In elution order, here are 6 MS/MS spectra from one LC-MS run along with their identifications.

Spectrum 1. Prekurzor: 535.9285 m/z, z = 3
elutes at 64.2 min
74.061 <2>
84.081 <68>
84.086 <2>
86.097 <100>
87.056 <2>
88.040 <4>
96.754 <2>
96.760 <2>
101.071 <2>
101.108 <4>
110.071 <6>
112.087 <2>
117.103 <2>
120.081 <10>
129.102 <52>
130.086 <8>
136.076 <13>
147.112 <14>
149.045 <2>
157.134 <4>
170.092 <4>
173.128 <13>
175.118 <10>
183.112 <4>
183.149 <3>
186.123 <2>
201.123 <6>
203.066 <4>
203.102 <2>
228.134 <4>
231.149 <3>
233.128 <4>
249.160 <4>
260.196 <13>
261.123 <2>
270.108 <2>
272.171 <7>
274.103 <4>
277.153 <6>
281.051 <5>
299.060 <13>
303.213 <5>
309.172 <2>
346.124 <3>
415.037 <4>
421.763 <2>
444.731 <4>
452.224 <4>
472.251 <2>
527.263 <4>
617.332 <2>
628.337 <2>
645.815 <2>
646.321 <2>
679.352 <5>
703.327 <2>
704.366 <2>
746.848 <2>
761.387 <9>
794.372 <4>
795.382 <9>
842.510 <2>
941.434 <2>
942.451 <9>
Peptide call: ISDATEDLGSGAADRK
Assignment confidence: 0.99
Monoisotopic mass: 1604.7642 Da | From protein: Mitochondrial import inner membrane translocase subunit TIM44 (TRIADDRAFT_54556, B3RSD1) | Measured neutral mass: 1604.764 Da
What each peak is:
- y1, 147.112
- y1 2+, 74.061
- y2, 303.213
- y6, 617.332
- y6 2+, 309.172
- y7, 704.366
- y8, 761.387
- y13 2+, 645.815
- y14 2+, 703.327
- y15 2+, 746.848
- b2, 201.123
- y1-H2O, 129.102
- y1-NH3, 130.086
- y4-NH3, 472.251
- b2-H2O, 183.112
- a2, 173.128
- internal-SDA, 274.103
- internal-TED, 346.124
- imm K-NH3, 84.081
- imm L/I, 86.097
- imm D, 88.040
- imm K, 101.108
- imm R-NH3, 112.087
- y13 2+ isotope, 646.321

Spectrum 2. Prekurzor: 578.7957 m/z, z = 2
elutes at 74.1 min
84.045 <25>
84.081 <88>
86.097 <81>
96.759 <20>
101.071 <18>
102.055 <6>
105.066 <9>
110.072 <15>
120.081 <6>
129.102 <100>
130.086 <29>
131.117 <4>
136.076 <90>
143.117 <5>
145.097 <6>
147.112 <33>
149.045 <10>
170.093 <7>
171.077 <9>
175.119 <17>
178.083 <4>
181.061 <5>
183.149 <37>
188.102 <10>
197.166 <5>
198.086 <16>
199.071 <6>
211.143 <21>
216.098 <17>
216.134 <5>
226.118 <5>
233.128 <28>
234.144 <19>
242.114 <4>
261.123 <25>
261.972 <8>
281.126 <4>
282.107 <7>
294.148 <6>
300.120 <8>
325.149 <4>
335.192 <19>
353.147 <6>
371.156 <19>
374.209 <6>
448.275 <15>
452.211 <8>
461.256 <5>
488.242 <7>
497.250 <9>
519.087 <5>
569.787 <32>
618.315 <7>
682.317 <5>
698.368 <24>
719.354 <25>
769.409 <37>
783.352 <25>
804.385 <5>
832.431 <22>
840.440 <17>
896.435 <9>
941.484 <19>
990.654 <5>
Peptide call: QSTAASYLTSK
Assignment confidence: 0.99
Monoisotopic mass: 1155.5772 Da | From protein: Glucose-methanol-choline oxidoreductase N-terminal domain-containing protein (TRIADDRAFT_53208, B3RNL5) | Measured neutral mass: 1155.577 Da
What each peak is:
- y1, 147.112
- y2, 234.144
- y3, 335.192
- y4, 448.275
- y6, 698.368
- y7, 769.409
- y8, 840.440
- y9, 941.484
- b2, 216.098
- y1-H2O, 129.102
- y1-NH3, 130.086
- y2-H2O, 216.134
- b2-H2O, 198.086
- b2-NH3, 199.071
- b3-NH3, 300.120
- b4-NH3, 371.156
- b8-H2O, 804.385
- a1, 101.071
- a2, 188.102
- precursor-H2O 2+, 569.787
- imm Q-NH3, 84.045
- imm K-NH3, 84.081
- imm L/I, 86.097
- imm Y, 136.076

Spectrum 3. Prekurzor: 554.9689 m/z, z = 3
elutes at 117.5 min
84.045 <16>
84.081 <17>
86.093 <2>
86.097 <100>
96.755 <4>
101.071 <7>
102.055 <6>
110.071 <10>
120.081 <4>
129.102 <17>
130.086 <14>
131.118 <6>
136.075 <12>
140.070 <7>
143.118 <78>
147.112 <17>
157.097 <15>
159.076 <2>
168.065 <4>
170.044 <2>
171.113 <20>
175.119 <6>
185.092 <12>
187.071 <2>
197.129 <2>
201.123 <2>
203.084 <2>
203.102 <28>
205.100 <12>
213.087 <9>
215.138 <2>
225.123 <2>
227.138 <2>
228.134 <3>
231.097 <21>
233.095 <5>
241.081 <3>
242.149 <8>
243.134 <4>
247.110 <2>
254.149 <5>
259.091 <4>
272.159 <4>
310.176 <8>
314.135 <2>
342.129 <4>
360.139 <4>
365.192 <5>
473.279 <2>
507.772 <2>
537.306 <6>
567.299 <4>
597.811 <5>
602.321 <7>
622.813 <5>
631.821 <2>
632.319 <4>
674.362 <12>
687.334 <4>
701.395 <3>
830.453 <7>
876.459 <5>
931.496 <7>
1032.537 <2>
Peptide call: IQVQHDQLVEQVAR
Assignment confidence: 0.90
Monoisotopic mass: 1661.8849 Da | From protein: PX domain-containing protein (TRIADDRAFT_29364, B3S4Z3) | Measured neutral mass: 1661.885 Da
What each peak is:
- y1, 175.119
- y4, 473.279
- y5, 602.321
- y6, 701.395
- y10 2+, 597.811
- b2, 242.149
- b2-NH3, 225.123
- internal-VQH, 365.192
- imm E-H2O, 84.045
- imm L/I, 86.097
- imm Q, 101.071
- imm E, 102.055
- imm H, 110.071
Likely co-fragmented peptide: GLTEETTTGVHNLYK [z=3] - y1 147.112, b2 171.113, b3 272.159, y2 310.176, y5 674.362, y8 931.496, y9 1032.537

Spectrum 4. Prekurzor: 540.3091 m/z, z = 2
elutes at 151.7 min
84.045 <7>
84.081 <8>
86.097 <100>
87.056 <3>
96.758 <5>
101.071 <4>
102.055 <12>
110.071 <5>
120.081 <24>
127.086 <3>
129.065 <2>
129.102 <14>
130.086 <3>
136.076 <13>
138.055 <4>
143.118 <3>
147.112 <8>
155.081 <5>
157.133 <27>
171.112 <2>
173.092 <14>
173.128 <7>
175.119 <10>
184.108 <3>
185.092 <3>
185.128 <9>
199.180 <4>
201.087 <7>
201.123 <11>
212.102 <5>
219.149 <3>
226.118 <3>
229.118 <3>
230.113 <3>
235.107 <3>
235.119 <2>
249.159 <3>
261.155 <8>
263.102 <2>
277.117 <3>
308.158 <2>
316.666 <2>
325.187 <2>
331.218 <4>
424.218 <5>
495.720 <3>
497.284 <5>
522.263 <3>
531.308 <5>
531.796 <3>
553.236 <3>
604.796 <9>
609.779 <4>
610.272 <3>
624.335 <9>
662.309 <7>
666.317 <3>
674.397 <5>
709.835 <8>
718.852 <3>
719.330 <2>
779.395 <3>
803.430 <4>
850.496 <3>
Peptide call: QTLISLYNK
Assignment confidence: 0.99
Monoisotopic mass: 1078.6023 Da | From protein: NADH dehydrogenase [ubiquinone] 1 alpha subcomplex subunit 5 (TRIADDRAFT_56939, B3RWZ5) | Measured neutral mass: 1078.604 Da
What each peak is:
- y1, 147.112
- y2, 261.155
- y3, 424.218
- y5, 624.335
- y7, 850.496
- b2, 230.113
- y1-H2O, 129.102
- y1-NH3, 130.086
- b2-H2O, 212.102
- b3-H2O, 325.187
- a1, 101.071
- precursor-NH3 2+, 531.796
- imm Q-NH3, 84.045
- imm K-NH3, 84.081
- imm L/I, 86.097
- imm N, 87.056
- imm Y, 136.076

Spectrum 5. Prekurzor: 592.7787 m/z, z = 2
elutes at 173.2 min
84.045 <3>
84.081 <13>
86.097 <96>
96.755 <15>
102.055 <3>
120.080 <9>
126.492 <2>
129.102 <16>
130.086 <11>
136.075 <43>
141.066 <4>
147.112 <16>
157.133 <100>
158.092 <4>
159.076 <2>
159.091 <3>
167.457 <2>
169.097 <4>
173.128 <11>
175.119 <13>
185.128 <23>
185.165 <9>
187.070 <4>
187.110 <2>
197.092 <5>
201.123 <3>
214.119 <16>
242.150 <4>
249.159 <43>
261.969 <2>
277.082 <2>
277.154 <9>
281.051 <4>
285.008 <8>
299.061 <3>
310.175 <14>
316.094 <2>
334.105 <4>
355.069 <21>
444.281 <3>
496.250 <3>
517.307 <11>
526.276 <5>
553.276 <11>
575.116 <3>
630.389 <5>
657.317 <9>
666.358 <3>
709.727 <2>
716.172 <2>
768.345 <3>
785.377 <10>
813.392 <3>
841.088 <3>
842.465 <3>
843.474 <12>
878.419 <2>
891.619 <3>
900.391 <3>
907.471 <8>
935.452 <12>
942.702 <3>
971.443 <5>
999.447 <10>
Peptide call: VNADQMGFFR
Assignment confidence: 0.90
Monoisotopic mass: 1183.5444 Da | From protein: Aminopeptidase (TRIADDRAFT_63983, B3S0G8) | Measured neutral mass: 1183.543 Da
What each peak is:
- y1, 175.119
- y4, 526.276
- y5, 657.317
- y6, 785.377
- y8, 971.443
- b2, 214.119
- y1-NH3, 158.092
- y6-NH3, 768.345
- b2-NH3, 197.092
- imm Q-NH3, 84.045
- imm F, 120.080
Likely co-fragmented peptide: ALGEM(+15.99)IGWYK [z=2] - y1 147.112, b2 185.128, b3 242.150, y2 310.175, y4 553.276, y5 666.358, y6 813.392

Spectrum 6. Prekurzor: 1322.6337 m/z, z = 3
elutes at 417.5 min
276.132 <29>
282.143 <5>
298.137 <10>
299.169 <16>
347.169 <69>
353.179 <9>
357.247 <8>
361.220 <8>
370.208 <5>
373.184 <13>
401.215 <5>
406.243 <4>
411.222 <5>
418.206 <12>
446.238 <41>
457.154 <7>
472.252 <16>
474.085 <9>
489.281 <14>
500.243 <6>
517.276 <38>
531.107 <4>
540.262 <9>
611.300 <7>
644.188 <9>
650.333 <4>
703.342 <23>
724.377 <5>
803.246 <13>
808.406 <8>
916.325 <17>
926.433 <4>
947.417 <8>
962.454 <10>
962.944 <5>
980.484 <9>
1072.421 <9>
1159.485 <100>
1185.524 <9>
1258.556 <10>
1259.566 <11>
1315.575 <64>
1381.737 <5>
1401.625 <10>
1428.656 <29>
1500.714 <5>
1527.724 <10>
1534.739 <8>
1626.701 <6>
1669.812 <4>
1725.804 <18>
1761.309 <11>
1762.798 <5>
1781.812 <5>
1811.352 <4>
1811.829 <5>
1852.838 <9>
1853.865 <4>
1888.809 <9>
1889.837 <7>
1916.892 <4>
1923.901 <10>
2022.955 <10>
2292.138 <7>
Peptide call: AFQVAPAELEALLMTHDNVMDAAVIGVPDEDC(+57.02)GELPK
Assignment confidence: 0.90
Monoisotopic mass: 3964.8897 Da | From protein: Luciferin 4-monooxygenase (TRIADDRAFT_56240, B3RXK3) | Measured neutral mass: 3964.879 Da
What each peak is:
- y3, 357.247
- y6, 703.342
- y8, 947.417
- y10, 1159.485
- y11, 1258.556
- y12, 1315.575
- y13, 1428.656
- y14, 1527.724
- y16, 1669.812
- b3, 347.169
- b4, 446.238
- b5, 517.276
- b5-NH3, 500.243
- b35-H2O 2+, 1852.838
- a5, 489.281
- internal-FQ, 276.132
- internal-PAE, 298.137
- internal-QVA, 299.169
- internal-PAEL, 411.222
- internal-PDED, 457.154
- internal-PAELE, 540.262
- internal-PAELEA, 611.300
- y11 isotope, 1259.566

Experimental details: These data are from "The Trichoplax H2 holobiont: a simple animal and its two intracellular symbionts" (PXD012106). Sample from Trichoplax sp. H2. Conditions of this sample: material: whole animals. The sample was digested using trypsin. The spectra come from Q Exactive, and fragmentation was by HCD.